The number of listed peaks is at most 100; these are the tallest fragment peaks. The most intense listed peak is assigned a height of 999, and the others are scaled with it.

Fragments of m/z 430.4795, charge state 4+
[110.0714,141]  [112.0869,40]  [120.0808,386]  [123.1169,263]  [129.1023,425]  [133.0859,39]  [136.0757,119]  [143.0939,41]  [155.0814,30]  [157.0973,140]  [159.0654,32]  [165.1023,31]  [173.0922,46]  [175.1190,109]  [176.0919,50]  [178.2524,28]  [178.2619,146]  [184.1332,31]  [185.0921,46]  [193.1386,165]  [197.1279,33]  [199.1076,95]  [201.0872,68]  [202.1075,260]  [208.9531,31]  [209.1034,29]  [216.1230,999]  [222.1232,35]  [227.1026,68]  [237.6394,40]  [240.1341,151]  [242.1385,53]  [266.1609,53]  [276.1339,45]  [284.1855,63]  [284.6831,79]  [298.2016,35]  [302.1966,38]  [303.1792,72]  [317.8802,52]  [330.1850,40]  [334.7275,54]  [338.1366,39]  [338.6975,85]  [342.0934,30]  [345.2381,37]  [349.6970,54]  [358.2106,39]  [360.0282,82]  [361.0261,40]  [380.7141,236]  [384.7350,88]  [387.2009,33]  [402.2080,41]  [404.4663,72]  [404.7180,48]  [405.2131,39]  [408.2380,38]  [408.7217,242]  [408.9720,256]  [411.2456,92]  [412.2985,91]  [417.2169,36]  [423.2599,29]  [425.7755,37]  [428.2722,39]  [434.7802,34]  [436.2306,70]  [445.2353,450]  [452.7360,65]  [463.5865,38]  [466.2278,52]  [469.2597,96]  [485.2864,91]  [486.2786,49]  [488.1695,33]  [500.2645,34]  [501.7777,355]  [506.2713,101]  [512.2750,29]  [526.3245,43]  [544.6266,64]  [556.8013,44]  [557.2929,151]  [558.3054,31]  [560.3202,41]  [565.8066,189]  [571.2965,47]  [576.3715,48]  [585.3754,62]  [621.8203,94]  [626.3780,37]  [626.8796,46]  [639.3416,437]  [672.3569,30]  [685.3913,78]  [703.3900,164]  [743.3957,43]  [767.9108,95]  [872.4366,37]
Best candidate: SPEKFQIEANFPRR, probability 99%
Modifications: none; Share of listed intensity explained: 40%; Bonds covered: 10 of 13; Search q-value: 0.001; From protein: FAS-associated factor 2 (FAF2, Q96CS3); Protein positions: 397-410; Neutral mass: 1717.889 Da; Order not shown by the fragments: A9-F11, P12-R13
Assigned peaks: 112.0869 (R-NH3 immonium) | 120.0808 (F immonium) | 157.0973 (a2) | 175.1190 (y1) | 185.0921 (b2) | 380.7141 (y6 2+) | 387.2009 (internal EKF-H2O) | 405.2131 (internal EKF) | 408.7217 (y13 4+) | 408.9720 (y13 4+ 13C) | 411.2456 (y3-NH3) | 428.2722 (y3) | 436.2306 (y7-H2O 2+) | 445.2353 (y7 2+) | 469.2597 (y11 3+) | 501.7777 (y8 2+) | 512.2750 (y12 3+) | 544.6266 (y13 3+) | 556.8013 (y9-H2O 2+) | 557.2929 (y9-NH3 2+) | 565.8066 (y9 2+) | 639.3416 (y10 2+) | 672.3569 (y5-NH3) | 703.3900 (y11 2+) | 743.3957 (y6-NH3) | 767.9108 (y12 2+) | 872.4366 (y7-NH3)

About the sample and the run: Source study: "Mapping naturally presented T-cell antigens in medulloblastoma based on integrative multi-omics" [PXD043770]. Sample: Homo sapiens. Recorded for this sample: material: brain tumor tissue; clinical group: medulloblastoma; extract: HLA class II immunoprecipitation (Tü39 and L243). These peptides were analyzed without prior protease digestion. Acquisition: HCD on Orbitrap Fusion Lumos.